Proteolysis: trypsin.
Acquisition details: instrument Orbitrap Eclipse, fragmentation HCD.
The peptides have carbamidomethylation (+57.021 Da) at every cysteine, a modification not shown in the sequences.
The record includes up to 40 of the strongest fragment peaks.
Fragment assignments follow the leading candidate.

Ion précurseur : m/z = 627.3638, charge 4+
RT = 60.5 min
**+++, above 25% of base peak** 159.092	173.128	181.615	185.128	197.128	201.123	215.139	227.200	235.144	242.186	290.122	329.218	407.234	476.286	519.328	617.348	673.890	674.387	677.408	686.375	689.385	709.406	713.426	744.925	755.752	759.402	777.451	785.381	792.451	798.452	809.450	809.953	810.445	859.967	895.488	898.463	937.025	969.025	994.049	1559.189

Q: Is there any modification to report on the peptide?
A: Yes, the peptide bears oxidation on M20.

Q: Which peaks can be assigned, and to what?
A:
y3: 407.234
y10++: 617.348
y11++: 673.890
y12++: 709.406
y13++: 744.925
y14++: 809.450
y15++: 859.967
y16++: 895.488
y17++: 969.025
y20+++: 755.752
y21+++: 798.452
b2: 242.186
b3: 329.218
y6-CH4SO: 686.375
y12-CH4SO++: 677.408
y14-CH4SO++: 777.451
y17-CH4SO++: 937.025
internal SL-CO: 173.128
internal AI: 185.128
internal IT-H2O: 197.128
internal SL: 201.123
internal IT: 215.139
internal SLKF: 476.286
y11++ M+1: 674.387
y14++ M+1: 809.953

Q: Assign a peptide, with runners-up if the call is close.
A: IKSLKFATEAAITILRIDDM[Oxidation]IK 99%

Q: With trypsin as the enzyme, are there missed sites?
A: Cleavage did not occur after K2, K5 and R16; the total is 3.

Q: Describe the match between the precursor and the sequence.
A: Error +0.8 ppm vs. calculated m/z 627.3633.